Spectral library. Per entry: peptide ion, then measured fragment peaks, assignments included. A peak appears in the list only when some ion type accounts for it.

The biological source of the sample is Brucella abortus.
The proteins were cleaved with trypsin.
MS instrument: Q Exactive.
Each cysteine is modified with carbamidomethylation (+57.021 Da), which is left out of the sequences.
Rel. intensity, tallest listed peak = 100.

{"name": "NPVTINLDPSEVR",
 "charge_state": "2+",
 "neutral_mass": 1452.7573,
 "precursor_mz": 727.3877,
 "data": [[169.134, 7, "int PV-CO"], [175.120, 11, "y1"], [184.108, 5, "a2"], [195.077, 7, "b2-NH3"], [197.129, 6, "int PV"], [201.124, 3, "int VT"], [274.188, 11, "y2"], [280.166, 4, "int PVT-H2O"], [293.161, 8, "b3-H2O"], [294.145, 26, "b3-NH3"], [298.178, 6, "int PVT"], [311.173, 27, "b3"], [394.209, 13, "b4-H2O"], [395.192, 10, "b4-NH3"], [412.220, 9, "b4"], [490.268, 4, "y4"], [507.295, 6, "b5-H2O"], [587.316, 100, "y5"], [702.342, 11, "y6"], [815.429, 11, "y7"], [912.447, 5, "y8-NH3"], [929.471, 45, "y8"], [1042.553, 28, "y9"], [1143.603, 60, "y10"], [1242.669, 10, "y11"]]}
Reliability: confident